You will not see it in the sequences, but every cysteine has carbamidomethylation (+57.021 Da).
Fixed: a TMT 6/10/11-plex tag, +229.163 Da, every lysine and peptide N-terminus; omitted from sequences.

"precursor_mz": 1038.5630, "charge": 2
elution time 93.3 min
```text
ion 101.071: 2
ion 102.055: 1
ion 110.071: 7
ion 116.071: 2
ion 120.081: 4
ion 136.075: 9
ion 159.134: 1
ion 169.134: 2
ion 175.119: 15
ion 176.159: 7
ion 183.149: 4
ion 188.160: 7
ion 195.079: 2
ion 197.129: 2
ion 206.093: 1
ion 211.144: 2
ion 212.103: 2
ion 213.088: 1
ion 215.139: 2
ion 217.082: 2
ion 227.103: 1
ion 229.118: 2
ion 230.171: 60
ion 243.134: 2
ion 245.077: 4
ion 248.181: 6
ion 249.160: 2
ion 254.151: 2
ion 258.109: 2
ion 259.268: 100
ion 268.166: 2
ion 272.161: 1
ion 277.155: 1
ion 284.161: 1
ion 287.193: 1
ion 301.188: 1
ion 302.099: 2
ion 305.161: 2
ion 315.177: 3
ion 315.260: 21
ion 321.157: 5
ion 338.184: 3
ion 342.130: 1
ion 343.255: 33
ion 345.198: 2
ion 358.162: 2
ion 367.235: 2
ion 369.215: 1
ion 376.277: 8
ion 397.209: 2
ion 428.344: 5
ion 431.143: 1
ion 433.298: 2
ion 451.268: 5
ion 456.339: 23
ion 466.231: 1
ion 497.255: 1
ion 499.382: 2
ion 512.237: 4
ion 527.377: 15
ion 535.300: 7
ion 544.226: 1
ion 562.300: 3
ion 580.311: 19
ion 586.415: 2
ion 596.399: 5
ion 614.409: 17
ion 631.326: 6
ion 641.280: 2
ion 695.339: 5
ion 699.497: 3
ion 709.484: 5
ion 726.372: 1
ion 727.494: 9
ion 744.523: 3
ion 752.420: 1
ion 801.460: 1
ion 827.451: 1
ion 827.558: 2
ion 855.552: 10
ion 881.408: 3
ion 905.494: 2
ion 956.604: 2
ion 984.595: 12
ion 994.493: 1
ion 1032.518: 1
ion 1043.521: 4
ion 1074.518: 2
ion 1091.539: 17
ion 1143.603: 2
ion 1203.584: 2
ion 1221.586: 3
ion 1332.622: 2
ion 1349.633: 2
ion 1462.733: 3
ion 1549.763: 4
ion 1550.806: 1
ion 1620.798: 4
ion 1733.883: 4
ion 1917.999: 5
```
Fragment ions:
175.119 → y1
338.184 → y2
451.268 → y3
580.311 → y4
695.339 → y5
881.408 → y7
994.493 → y8
1091.539 → y9
343.255 → b1
456.339 → b2
527.377 → b3
614.409 → b4
727.494 → b5
855.552 → b6
984.595 → b7
321.157 → y2-NH3
562.300 → y4-H2O
1074.518 → y9-NH3
596.399 → b4-H2O
709.484 → b5-H2O
315.260 → a1
428.344 → a2
499.382 → a3
586.415 → a4
699.497 → a5
827.558 → a6
956.604 → a7
183.149 → internal PI-CO
211.144 → internal PI
215.139 → internal EL-CO
217.082 → internal ED-CO
227.103 → internal EP
243.134 → internal EL
245.077 → internal ED
249.160 → internal LY-CO
254.151 → internal LAS-H2O
258.109 → internal QE
268.166 → internal PIG
272.161 → internal LAS
277.155 → internal LY
302.099 → internal GED
358.162 → internal DEL
397.209 → internal EPIG
431.143 → internal GEDE
512.237 → internal PIGED
641.280 → internal PIGEDE
101.071 → imm Q
102.055 → imm E
136.075 → imm Y
230.171 → intact tag
Rank 1: LLASLQEPIGEDELYR at M+1 (prob. 25%)
Neutral mass: 2075.111 Da (M+1 peak)

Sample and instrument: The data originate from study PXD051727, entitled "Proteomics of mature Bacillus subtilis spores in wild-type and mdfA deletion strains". Sample organism: Bacillus subtilis PY79. Recorded for this sample: strain: PY79; material: mature spores; extract: high pH reversed-phase peptide fraction; fraction: 3. Enzyme: trypsin. Instrument = Orbitrap Fusion.